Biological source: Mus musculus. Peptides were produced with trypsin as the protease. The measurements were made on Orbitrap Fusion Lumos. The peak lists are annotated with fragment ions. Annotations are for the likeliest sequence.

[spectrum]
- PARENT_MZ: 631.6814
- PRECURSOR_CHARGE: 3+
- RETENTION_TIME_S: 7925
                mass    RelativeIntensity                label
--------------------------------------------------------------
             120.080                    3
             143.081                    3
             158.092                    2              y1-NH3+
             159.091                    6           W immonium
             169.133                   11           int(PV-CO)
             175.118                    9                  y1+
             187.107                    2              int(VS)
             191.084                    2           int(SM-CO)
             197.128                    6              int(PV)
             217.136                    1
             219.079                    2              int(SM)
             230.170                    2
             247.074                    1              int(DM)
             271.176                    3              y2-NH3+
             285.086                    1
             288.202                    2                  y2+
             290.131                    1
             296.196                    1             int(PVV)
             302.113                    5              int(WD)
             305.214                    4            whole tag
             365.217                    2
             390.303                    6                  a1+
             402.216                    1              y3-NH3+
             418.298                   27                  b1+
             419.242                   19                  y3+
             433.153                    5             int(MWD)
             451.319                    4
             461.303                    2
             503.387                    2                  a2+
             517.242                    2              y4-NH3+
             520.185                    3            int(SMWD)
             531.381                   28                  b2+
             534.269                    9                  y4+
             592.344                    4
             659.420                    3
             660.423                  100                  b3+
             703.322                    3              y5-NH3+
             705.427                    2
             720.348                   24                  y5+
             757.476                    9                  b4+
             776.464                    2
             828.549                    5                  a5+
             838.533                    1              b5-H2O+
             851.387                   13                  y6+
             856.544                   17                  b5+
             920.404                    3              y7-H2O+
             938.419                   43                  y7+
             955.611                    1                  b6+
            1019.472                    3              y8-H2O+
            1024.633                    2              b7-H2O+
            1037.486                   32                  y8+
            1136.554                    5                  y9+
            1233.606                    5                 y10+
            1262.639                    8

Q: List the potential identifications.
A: (tmtpro)-LLEPVVSMWDMLR
P(correct): 0.99

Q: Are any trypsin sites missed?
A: Zero missed sites.

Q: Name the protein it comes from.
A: Vacuolar protein sorting-associated protein 4B (Vps4b, P46467), residues 404 to 416.

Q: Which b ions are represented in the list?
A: b1, b2, b3, b4, b5 and b6.

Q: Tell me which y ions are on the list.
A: y1, y2, y3, y4, y5, y6, y7, y8, y9 and y10.